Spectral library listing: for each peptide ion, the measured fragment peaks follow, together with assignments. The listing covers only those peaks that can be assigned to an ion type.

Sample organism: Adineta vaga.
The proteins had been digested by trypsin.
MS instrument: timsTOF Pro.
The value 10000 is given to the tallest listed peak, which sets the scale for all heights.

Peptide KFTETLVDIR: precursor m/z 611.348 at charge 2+
259.143 <267> b2-NH3
271.175 <425> y2-NH3
276.171 <618> b2
288.203 <5483> y2
359.206 <302> b3-H2O
377.220 <997> b3
403.231 <690> y3
445.227 <512> internal TETL
464.765 <294> y8-H2O++
479.213 <462> internal FTET
502.301 <559> y4
506.263 <338> b4
602.342 <1420> prec-H2O++
602.840 <2252> prec-NH3++
607.306 <645> b5
615.381 <1652> y5
702.382 <325> b6-H2O
716.430 <3523> y6
720.396 <916> b6
819.461 <452> b7
827.456 <299> y7-H2O
845.474 <3860> y7
916.477 <850> b8-H2O
928.511 <834> y8-H2O
929.500 <314> y8-NH3
934.488 <3574> b8
946.519 <10000> y8
1075.570 <530> y9-H2O
1093.586 <3904> y9
Match probability: 99%

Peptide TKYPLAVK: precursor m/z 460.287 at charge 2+
230.148 <424> b2
246.181 <475> y2
282.180 <2469> internal PLA
317.219 <756> y3
374.210 <781> internal YPL
375.207 <837> b3-H2O
381.251 <1494> internal PLAV
393.214 <1041> b3
430.304 <1272> y4
445.247 <2458> internal YPLA
490.264 <345> b4
527.357 <10000> y5
674.393 <794> b6
690.419 <8804> y6
Match probability: 99%

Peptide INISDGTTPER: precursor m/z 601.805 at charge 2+
228.135 <1290> b2
316.149 <280> internal ISD
341.223 <450> b3
384.190 <550> y3-NH3
401.217 <1001> y3
502.263 <1500> y4
543.279 <269> b5
593.294 <1126> prec-NH3++
642.327 <372> y6-H2O
660.331 <4404> y6
775.360 <4780> y7
844.380 <826> y8-H2O
862.388 <10000> y8
957.466 <316> y9-H2O
975.476 <4355> y9
1072.486 <339> y10-NH3
1089.519 <1028> y10
Match probability: 99%